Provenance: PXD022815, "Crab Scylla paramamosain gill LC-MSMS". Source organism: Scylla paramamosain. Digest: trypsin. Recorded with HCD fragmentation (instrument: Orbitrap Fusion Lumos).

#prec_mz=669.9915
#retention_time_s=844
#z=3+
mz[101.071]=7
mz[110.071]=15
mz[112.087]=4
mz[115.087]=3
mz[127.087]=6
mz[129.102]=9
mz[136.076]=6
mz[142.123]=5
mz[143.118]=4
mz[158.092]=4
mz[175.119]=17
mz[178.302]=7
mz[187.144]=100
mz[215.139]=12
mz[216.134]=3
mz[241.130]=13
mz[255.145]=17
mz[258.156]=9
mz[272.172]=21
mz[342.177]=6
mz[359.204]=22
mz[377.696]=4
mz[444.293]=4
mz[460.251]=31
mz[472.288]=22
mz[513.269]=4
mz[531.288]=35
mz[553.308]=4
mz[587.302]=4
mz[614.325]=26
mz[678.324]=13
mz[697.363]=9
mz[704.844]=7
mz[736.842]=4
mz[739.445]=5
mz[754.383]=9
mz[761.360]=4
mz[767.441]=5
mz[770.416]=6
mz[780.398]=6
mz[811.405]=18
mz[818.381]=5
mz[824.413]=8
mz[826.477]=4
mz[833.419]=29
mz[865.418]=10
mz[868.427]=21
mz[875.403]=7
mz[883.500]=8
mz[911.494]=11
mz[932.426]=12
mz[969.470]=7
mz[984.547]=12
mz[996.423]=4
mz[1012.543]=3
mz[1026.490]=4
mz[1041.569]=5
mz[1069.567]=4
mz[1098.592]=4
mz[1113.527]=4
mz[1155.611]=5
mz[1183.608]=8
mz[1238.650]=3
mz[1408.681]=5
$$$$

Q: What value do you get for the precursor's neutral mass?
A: From (m/z − 1.00728) × 3 we get 2006.953 Da.

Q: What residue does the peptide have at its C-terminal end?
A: R = arginine.

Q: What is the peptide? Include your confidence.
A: TITRPPTSGTGGGM[Oxidation]M[Oxidation]ATSPR
Conf.: firm, 99%

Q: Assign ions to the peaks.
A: 112.087: imm. R-NH3, 158.092: y1-NH3, 175.119: y1, 187.144: a2, 215.139: b2, 255.145: y2-NH3, 258.156: internal-TR, 272.172: y2, 342.177: y3-NH3, 359.204: y3, 444.293: a4, 460.251: y4, 472.288: b4, 531.288: y5, 614.325: y6-CH4SO, 678.324: y6, 739.445: a7, 761.360: y7-CH4SO, 767.441: b7, 818.381: y8-CH4SO, 875.403: y9-CH4SO, 883.500: a9, 911.494: b9, 932.426: y10-CH4SO, 984.547: a10, 996.423: y10, 1012.543: b10, 1041.569: a11, 1069.567: b11, 1155.611: a13, 1183.608: b13